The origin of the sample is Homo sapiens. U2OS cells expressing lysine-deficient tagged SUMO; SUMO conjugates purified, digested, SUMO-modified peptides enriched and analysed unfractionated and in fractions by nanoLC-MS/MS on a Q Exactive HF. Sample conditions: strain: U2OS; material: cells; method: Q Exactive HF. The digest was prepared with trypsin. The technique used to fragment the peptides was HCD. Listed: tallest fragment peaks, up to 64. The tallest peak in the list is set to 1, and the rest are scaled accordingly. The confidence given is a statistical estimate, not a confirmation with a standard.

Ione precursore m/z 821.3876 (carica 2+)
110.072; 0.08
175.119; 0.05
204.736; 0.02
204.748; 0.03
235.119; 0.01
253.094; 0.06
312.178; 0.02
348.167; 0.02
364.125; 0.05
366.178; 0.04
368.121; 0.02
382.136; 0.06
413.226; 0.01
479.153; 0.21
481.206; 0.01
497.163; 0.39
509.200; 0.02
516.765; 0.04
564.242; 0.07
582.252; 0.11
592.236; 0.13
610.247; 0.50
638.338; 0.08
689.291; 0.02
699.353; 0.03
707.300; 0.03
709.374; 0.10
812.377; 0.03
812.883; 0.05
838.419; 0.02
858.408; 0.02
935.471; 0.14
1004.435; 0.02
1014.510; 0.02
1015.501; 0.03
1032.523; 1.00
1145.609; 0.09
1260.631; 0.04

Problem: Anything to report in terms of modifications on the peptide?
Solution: The answer is no.

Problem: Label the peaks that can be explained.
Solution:
175.119,y1 +R
312.178,y2 +H
413.226,y3 +T
638.338,y5 +PQ
709.374,y6 +A
838.419,y7 +E
935.471,y8 +P
1032.523,y9 +P
516.765,y9²⁺
1145.609,y10 +L
1260.631,y11 +D
699.353,y12²⁺ +H
382.136,b3 +EDH
497.163,b4 +D
610.247,b5 +L
707.300,b6 +P
1004.435,b9 +PEA
1014.510,y9-H2O
1015.501,y9-NH3
364.125,b3-H2O
479.153,b4-H2O
592.236,b5-H2O
689.291,b6-H2O
582.252,a5
812.377,parent-H2O²⁺
253.094,internal-DH
366.178,internal-HDL
368.121,internal-DHD
481.206,internal-DHDL
110.072,imm H
812.883,parent-H2O²⁺ iso1

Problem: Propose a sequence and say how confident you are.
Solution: EDHDLPPEAPQTHR
Assignment confidence: 0.99

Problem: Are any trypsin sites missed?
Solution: None.